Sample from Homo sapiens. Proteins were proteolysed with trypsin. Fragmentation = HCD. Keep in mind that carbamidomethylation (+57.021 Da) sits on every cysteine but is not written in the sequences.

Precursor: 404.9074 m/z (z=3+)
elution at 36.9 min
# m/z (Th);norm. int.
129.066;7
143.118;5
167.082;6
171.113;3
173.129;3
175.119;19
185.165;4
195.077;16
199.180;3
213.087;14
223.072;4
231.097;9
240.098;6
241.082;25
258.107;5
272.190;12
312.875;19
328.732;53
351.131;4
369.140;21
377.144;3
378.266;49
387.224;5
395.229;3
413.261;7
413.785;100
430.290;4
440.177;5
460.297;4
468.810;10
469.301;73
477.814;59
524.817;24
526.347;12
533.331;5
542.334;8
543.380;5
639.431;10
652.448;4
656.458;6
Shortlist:
1. EEQAVLLVRR - near certain
Chemical formula: C52H93N17O16 | Precursor mass error: +1.4 ppm | Protein: GAS2-like protein 1 (GAS2L1, Q99501) | Species: Homo sapiens | Order taken from the database: V8-R9
Peaks accounted for:
mz,ion
143.12,AV-CO internal
171.11,AV internal
175.12,y1
231.10,a2
240.10,EQ-H2O internal
241.08,b2-H2O
258.11,EQ internal
272.19,y4^2
328.73,y5^2
369.14,b3-H2O
378.27,y6^2
413.26,y3-NH3
413.79,y7^2
430.29,y3
440.18,b4-H2O
469.30,y8-NH3^2
477.81,y8^2
526.35,y4-NH3
533.33,y9-H2O^2
542.33,y9^2
639.43,y5-NH3
656.46,y5